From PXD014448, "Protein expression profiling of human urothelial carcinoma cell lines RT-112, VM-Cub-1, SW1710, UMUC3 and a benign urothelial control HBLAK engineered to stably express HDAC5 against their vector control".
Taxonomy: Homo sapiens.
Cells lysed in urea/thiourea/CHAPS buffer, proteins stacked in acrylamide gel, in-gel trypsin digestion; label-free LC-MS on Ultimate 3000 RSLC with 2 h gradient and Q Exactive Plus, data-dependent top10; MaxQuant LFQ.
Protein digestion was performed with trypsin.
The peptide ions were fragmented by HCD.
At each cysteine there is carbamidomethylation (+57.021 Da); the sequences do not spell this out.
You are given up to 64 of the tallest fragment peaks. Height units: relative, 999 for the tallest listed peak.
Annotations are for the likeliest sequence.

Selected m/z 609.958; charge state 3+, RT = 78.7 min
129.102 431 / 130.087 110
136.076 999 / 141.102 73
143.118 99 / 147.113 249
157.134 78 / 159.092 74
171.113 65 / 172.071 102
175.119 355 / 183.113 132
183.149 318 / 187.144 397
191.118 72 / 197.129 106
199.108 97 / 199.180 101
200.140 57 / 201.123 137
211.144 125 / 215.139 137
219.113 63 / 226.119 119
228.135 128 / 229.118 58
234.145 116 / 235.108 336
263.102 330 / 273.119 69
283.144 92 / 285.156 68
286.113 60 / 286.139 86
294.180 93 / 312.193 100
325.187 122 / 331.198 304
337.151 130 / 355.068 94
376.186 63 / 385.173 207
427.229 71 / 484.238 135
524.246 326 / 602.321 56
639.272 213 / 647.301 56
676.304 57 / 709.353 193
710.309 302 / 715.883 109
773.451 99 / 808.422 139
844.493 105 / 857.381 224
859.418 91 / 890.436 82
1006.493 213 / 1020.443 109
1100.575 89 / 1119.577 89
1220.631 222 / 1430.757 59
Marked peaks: no assignments
Best candidate: not identified
Observed mass: 1826.852 Da